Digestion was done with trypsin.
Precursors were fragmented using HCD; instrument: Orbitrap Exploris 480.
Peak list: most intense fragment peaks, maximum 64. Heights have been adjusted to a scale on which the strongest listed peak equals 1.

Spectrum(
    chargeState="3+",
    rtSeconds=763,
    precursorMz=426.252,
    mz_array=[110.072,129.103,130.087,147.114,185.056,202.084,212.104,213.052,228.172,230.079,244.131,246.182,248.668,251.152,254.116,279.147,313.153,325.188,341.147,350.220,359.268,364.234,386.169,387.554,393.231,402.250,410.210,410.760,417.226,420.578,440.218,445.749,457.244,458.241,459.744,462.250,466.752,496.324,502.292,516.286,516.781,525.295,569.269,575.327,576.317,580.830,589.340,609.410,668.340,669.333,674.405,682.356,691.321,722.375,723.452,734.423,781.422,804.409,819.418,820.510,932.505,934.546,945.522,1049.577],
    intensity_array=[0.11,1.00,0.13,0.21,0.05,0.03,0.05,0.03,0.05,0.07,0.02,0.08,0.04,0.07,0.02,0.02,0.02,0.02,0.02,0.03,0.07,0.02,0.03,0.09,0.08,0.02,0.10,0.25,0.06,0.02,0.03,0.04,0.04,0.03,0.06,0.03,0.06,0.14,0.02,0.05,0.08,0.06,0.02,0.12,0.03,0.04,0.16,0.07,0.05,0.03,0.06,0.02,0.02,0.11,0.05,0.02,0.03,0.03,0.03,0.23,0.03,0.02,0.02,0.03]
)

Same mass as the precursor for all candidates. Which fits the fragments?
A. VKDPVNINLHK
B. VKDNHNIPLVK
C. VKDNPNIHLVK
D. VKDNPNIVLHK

Answer C: VKDNPNIHLVK.

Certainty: almost certain
Labelled peaks:
110.072: imm H
129.103: y1-18
130.087: y1-17
147.114: y1
202.084: internal-DN-28
212.104: internal-NP
228.172: b2
230.079: internal-DN
244.131: internal-KD
246.182: y2
248.668: y4^2+
251.152: internal-IH
325.188: b3-18
350.220: internal-HLV
359.268: y3
364.234: internal-IHL
393.231: y10^3+
402.250: y7-17^2+
410.760: y7^2+
420.578: p-17^3+
440.218: b4-17
457.244: b4
459.744: b8^2+
462.250: internal-PNIH
496.324: y4
516.286: b9^2+
516.781: y9-17^2+
525.295: y9^2+
580.830: y10-17^2+
589.340: y10^2+
609.410: y5
668.340: b6
674.405: internal-PNIHLV
723.452: y6
781.422: b7
820.510: y7
934.546: y8
1049.577: y9